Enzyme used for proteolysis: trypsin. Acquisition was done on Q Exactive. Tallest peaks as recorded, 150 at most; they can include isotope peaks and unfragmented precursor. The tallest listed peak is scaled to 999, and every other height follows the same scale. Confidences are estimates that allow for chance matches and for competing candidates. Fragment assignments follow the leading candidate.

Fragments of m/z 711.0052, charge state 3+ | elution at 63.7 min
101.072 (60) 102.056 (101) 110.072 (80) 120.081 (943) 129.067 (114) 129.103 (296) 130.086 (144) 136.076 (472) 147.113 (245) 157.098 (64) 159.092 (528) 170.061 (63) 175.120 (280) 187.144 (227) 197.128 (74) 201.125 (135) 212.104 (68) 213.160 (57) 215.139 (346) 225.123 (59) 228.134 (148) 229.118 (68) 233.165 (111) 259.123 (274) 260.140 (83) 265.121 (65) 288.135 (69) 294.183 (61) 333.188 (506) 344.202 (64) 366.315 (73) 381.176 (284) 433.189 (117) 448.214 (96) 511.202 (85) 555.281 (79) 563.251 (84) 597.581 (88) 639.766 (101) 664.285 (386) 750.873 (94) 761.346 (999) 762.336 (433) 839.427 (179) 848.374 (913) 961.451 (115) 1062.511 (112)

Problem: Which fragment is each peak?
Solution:
y(1)	175.120
y(3)	333.188
y(4)	448.214
y(5)	563.251
y(6)	664.285
y(7)	761.346
y(7)++	381.176
y(8)	848.374
y(9)	961.451
y(10)	1062.511
b(2)	288.135
b(3)-H2O	433.189
a(2)	260.140
internal LT-CO	187.144
internal LT-H2O	197.128
internal LS	201.125
internal LT	215.139
internal TY	265.121
imm(Q)	101.072
imm(E)	102.056
imm(F)	120.081
imm(Y)	136.076
imm(W)	159.092

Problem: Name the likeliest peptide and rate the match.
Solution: WTYEQTFLTLSPTDDTGR (99%)